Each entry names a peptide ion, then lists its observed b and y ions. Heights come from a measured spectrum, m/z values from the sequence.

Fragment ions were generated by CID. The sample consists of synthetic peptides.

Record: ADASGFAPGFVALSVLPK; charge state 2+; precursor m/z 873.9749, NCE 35
244.1656|1 "y(2)"
258.1085|1 "b(3)"
345.1405|2 "b(4)"
357.2496|7 "y(3)"
402.1619|1 "b(5)"
456.3181|2 "y(4)"
487.3077|1 "y(9)^2"
543.3501|8 "y(5)"
549.2303|10 "b(6)"
564.3448|2 "y(11)^2"
599.8633|1 "y(12)^2"
620.2675|31 "b(7)"
656.4341|4 "y(6)"
673.3976|1 "y(13)^2"
701.9083|1 "y(14)^2"
717.3203|2 "b(8)"
727.4713|9 "y(7)"
745.4243|5 "y(15)^2"
774.3417|2 "b(9)"
780.9429|4 "y(16)^2"
826.5397|6 "y(8)"
838.4564|2 "y(17)^2"
921.4101|3 "b(10)"
973.6081|2 "y(9)"
1020.4785|4 "b(11)"
1030.6295|6 "y(10)"
1091.5156|2 "b(12)"
1127.6823|100 "y(11)"
1198.7194|34 "y(12)"
1204.5997|7 "b(13)"
1291.6317|2 "b(14)"
1345.7878|6 "y(13)"
1390.7002|4 "b(15)"
1402.8093|6 "y(14)"
1489.8413|1 "y(15)"
1503.7842|17 "b(16)"
1560.8784|1 "y(16)"
1600.8369|1 "b(17)"

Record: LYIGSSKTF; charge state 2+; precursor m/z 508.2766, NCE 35
166.0863|8 "y(1)"
267.1339|10 "y(2)"
277.1547|64 "b(2)"
285.1501|1 "y(5)^2"
370.2029|8 "y(7)^2"
375.2133|1 "b(7)^2"
390.2387|19 "b(3)"
395.2289|2 "y(3)"
425.7371|5 "b(8)^2"
447.2602|4 "b(4)"
451.7346|1 "y(8)^2"
482.2609|5 "y(4)"
534.2922|3 "b(5)"
569.2930|10 "y(5)"
621.3243|2 "b(6)"
626.3144|62 "y(6)"
739.3985|100 "y(7)"
749.4192|15 "b(7)"
850.4669|20 "b(8)"
902.4618|3 "y(8)"

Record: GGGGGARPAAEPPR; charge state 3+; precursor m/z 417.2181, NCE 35
115.0502|1 "b(2)"
172.0717|7 "b(3)"
175.1190|3 "y(1)"
185.1159|6 "y(3)^2"
229.0931|12 "b(4)"
249.6372|1 "y(4)^2"
257.1300|3 "b(7)^2"
272.1717|2 "y(2)"
285.1557|2 "y(5)^2"
286.1146|9 "b(5)"
305.6564|3 "b(8)^2"
320.6743|1 "y(6)^2"
341.1750|9 "b(9)^2"
357.1517|7 "b(6)"
369.2007|51 "y(7)^2"
369.2245|51 "y(3)"
376.6935|12 "b(10)^2"
441.2148|20 "b(11)^2"
447.2512|41 "y(8)^2"
482.7698|29 "y(9)^2"
489.7412|1 "b(12)^2"
498.2671|8 "y(4)"
511.2805|62 "y(10)^2"
513.2528|7 "b(7)"
538.2676|1 "b(13)^2"
539.7913|50 "y(11)^2"
568.3020|100 "y(12)^2"
569.3042|17 "y(5)"
596.8127|1 "y(13)^2"
610.3056|1 "b(8)"
640.3413|1 "y(6)"
681.3427|2 "b(9)"
737.3940|2 "y(7)"
752.3798|2 "b(10)"
881.4224|1 "b(11)"
964.5323|1 "y(9)"

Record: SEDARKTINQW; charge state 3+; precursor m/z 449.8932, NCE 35
205.0972|29 "y(1)"
217.0819|34 "b(2)"
280.1272|1 "b(5)^2"
332.1089|18 "b(3)"
333.1557|5 "y(2)"
344.1747|1 "b(6)^2"
394.6985|2 "b(7)^2"
395.2163|1 "y(6)^2"
403.1460|2 "b(4)"
451.2405|1 "b(8)^2"
473.2669|1 "y(7)^2"
508.7854|38 "y(8)^2"
560.2827|1 "y(4)"
566.2989|67 "y(9)^2"
572.2913|100 "b(10)^2"
630.8202|7 "y(10)^2"
661.3304|1 "y(5)"
687.3420|1 "b(6)"
788.3897|1 "b(7)"
789.4254|1 "y(6)"
901.4738|1 "b(8)"
1015.5167|1 "b(9)"
1016.5636|1 "y(8)"

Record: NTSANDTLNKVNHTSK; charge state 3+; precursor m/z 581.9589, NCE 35
216.0979|6 "b(2)"
234.1448|1 "y(2)"
236.6293|1 "y(4)^2"
303.1299|1 "b(3)"
335.1925|1 "y(3)"
343.1850|1 "y(6)^2"
374.1670|1 "b(4)"
407.2325|1 "y(7)^2"
464.2540|1 "y(8)^2"
472.2514|1 "y(4)"
488.2100|1 "b(5)"
520.7960|1 "y(9)^2"
530.2569|1 "b(10)^2"
579.7911|1 "b(11)^2"
586.2944|1 "y(5)"
603.2369|1 "b(6)"
628.8333|1 "y(11)^2"
636.8126|1 "b(12)^2"
685.8548|7 "y(12)^2"
704.2845|1 "b(7)"
705.3420|1 "b(13)^2"
721.3734|21 "y(13)^2"
755.8658|7 "b(14)^2"
764.8893|100 "y(14)^2"
799.3819|2 "b(15)^2"
813.4577|1 "y(7)"
815.4132|4 "y(15)^2"
817.3687|1 "b(8)"
927.5007|1 "y(8)"
931.4116|1 "b(9)"
1040.5847|1 "y(9)"
1059.5065|1 "b(10)"
1141.6324|1 "y(10)"
1158.5750|1 "b(11)"

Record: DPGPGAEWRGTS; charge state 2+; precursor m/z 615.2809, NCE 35
207.0975|1 "y(2)"
213.0870|4 "b(2)"
264.1190|1 "y(3)"
270.1085|5 "b(3)"
367.1612|2 "b(4)"
368.1747|1 "y(6)^2"
403.6932|1 "y(7)^2"
420.2201|6 "y(4)"
424.1827|3 "b(5)"
432.2039|1 "y(8)^2"
480.7303|48 "y(9)^2"
483.7250|3 "b(9)^2"
495.2198|8 "b(6)"
509.2411|100 "y(10)^2"
512.2358|1 "b(10)^2"
557.7675|36 "y(11)^2"
562.7596|29 "b(11)^2"
606.2994|54 "y(5)"
624.2624|5 "b(7)"
735.3420|23 "y(6)"
806.3792|8 "y(7)"
810.3417|3 "b(8)"
863.4006|10 "y(8)"
960.4534|17 "y(9)"
966.4428|2 "b(9)"
1017.4749|12 "y(10)"
1023.4643|1 "b(10)"
1114.5276|1 "y(11)"
1124.5120|1 "b(11)"

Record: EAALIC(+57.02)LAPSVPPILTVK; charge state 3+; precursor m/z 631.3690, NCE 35
201.0870|2 "b(2)"
246.1812|2 "y(2)"
272.1241|3 "b(3)"
287.2021|1 "y(5)^2"
347.2289|3 "y(3)"
384.2549|33 "y(7)^2"
385.2082|23 "b(4)"
460.3130|3 "y(4)"
477.3051|2 "y(9)^2"
498.2922|17 "b(5)"
525.8315|91 "y(10)^2"
561.3501|15 "y(11)^2"
573.3970|11 "y(5)"
617.8921|14 "y(12)^2"
658.3229|8 "b(6)"
670.4498|7 "y(6)"
697.9074|13 "y(13)^2"
754.4495|30 "y(14)^2"
767.5026|100 "y(7)"
771.4069|13 "b(7)"
842.4440|54 "b(8)"
846.5101|17 "y(16)^2"
866.5710|7 "y(8)"
882.0286|6 "y(17)^2"
939.4968|2 "b(9)"
953.6030|4 "y(9)"
1026.5288|3 "b(10)"
1050.6558|39 "y(10)"
1121.6929|1 "y(11)"
1125.5973|9 "b(11)"
1234.7770|1 "y(12)"
1394.8076|1 "y(13)"

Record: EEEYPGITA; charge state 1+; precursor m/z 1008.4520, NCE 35
304.1867|1 "y(3)"
361.2082|1 "y(4)"
388.1351|1 "b(3)"
458.2609|83 "y(5)"
551.1984|2 "b(4)"
621.3243|15 "y(6)"
648.2512|1 "b(5)"
705.2726|3 "b(6)"
750.3668|2 "y(7)"
818.3567|100 "b(7)"
879.4094|1 "y(8)"
919.4044|36 "b(8)"

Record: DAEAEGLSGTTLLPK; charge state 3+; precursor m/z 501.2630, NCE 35
147.1128|2 "y(1)"
179.1284|1 "y(3)^2"
187.0713|100 "b(2)"
235.6705|1 "y(4)^2"
244.1656|29 "y(2)"
286.1943|4 "y(5)^2"
316.1139|64 "b(3)"
357.2496|10 "y(3)"
365.2289|2 "y(7)^2"
387.1510|42 "b(4)"
408.7449|22 "y(8)^2"
465.2870|13 "y(9)^2"
470.3337|26 "y(4)"
516.1936|20 "b(5)"
558.3190|12 "y(11)^2"
571.3813|10 "y(5)"
573.2151|34 "b(6)"
593.8375|27 "y(12)^2"
658.3588|48 "y(13)^2"
672.4291|11 "y(6)"
686.2991|34 "b(7)"
693.8774|4 "y(14)^2"
729.4505|7 "y(7)"
773.3312|8 "b(8)"
816.4825|7 "y(8)"
830.3527|1 "b(9)"
929.5666|1 "y(9)"
931.4003|1 "b(10)"
986.5881|1 "y(10)"
1032.4480|1 "b(11)"
1145.5321|1 "b(12)"

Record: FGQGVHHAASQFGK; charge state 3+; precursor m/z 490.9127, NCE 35
147.1128|1 "y(1)"
176.1050|1 "y(3)^2"
204.1343|2 "y(2)"
205.0972|10 "b(2)"
240.1343|1 "y(4)^2"
283.6503|1 "y(5)^2"
319.1689|1 "y(6)^2"
333.1557|7 "b(3)"
351.2027|2 "y(3)"
354.6874|1 "y(7)^2"
382.1854|6 "b(7)^2"
390.1772|2 "b(4)"
417.7039|56 "b(8)^2"
423.2169|25 "y(8)^2"
453.2225|7 "b(9)^2"
479.2613|23 "y(4)"
491.7463|1 "y(9)^2"
496.7385|1 "b(10)^2"
541.2805|8 "y(10)^2"
560.7678|5 "b(11)^2"
566.2933|7 "y(5)"
569.7913|56 "y(11)^2"
626.3045|29 "b(6)"
633.8206|30 "y(12)^2"
634.3020|30 "b(12)^2"
637.3304|11 "y(6)"
662.3312|100 "y(13)^2"
662.8127|100 "b(13)^2"
708.3675|12 "y(7)"
763.3634|2 "b(7)"
834.4006|1 "b(8)"
845.4265|5 "y(8)"
905.4377|1 "b(9)"
982.4854|1 "y(9)"
992.4697|1 "b(10)"
1120.5283|1 "b(11)"
1138.5752|1 "y(11)"

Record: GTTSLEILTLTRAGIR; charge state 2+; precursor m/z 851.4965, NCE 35
260.1241|1 "b(3)"
288.2030|3 "y(2)"
345.2245|4 "y(3)"
347.1561|3 "b(4)"
416.2616|18 "y(4)"
444.2747|6 "y(8)^2"
460.2402|6 "b(5)"
500.8167|7 "y(9)^2"
557.3588|59 "y(10)^2"
572.3627|8 "y(5)"
589.2828|18 "b(6)"
673.4104|21 "y(6)"
678.4221|14 "y(12)^2"
679.3879|6 "b(13)^2"
702.3668|11 "b(7)"
721.9381|23 "y(13)^2"
764.4407|31 "b(15)^2"
772.4620|28 "y(14)^2"
786.4944|18 "y(7)"
815.4509|51 "b(8)"
822.9858|100 "y(15)^2"
887.5421|19 "y(8)"
916.4986|6 "b(9)"
1000.6262|15 "y(9)"
1029.5826|2 "b(10)"
1113.7102|15 "y(10)"
1130.6304|6 "b(11)"
1242.7528|7 "y(11)"
1286.7314|16 "b(12)"
1355.8369|2 "y(12)"
1357.7686|5 "b(13)"
1414.7900|7 "b(14)"
1442.8689|5 "y(13)"
1527.8740|41 "b(15)"

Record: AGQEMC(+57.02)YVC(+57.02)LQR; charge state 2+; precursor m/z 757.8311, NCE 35
257.1244|3 "b(3)"
303.1775|13 "y(2)"
386.1670|8 "b(4)"
416.2616|17 "y(3)"
517.2075|14 "b(5)"
565.2512|1 "y(8)^2"
576.2922|100 "y(4)"
629.7725|1 "y(9)^2"
675.3607|33 "y(5)"
677.2382|12 "b(6)"
693.8018|7 "y(10)^2"
722.3125|3 "y(11)^2"
838.4240|34 "y(6)"
840.3015|15 "b(7)"
939.3699|43 "b(8)"
998.4547|59 "y(7)"
1099.4005|11 "b(9)"
1129.4951|31 "y(8)"
1212.4846|12 "b(10)"
1258.5377|14 "y(9)"
1340.5432|15 "b(11)"
1386.5963|1 "y(10)"
1443.6178|1 "y(11)"

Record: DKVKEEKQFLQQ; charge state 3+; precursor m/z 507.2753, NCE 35
147.0764|5 "y(1)"
236.1499|1 "b(4)^2"
244.1292|4 "b(2)"
275.1350|3 "y(2)"
300.6712|1 "b(5)^2"
343.1976|4 "b(3)"
365.1925|1 "b(6)^2"
388.2191|2 "y(3)"
396.2242|1 "y(6)^2"
429.2400|4 "b(7)^2"
471.2926|2 "b(4)"
493.2693|5 "b(8)^2"
535.2875|1 "y(4)"
566.8035|11 "b(9)^2"
589.3142|3 "y(9)^2"
600.3351|2 "b(5)"
623.3455|24 "b(10)^2"
638.8484|36 "y(10)^2"
663.3461|1 "y(5)"
687.3748|100 "b(11)^2"
702.8959|1 "y(11)^2"
729.3777|4 "b(6)"
791.4410|1 "y(6)"
857.4727|1 "b(7)"
920.4836|1 "y(7)"
985.5313|1 "b(8)"
1049.5262|1 "y(8)"
1132.5997|1 "b(9)"
1177.6212|1 "y(9)"
1245.6837|1 "b(10)"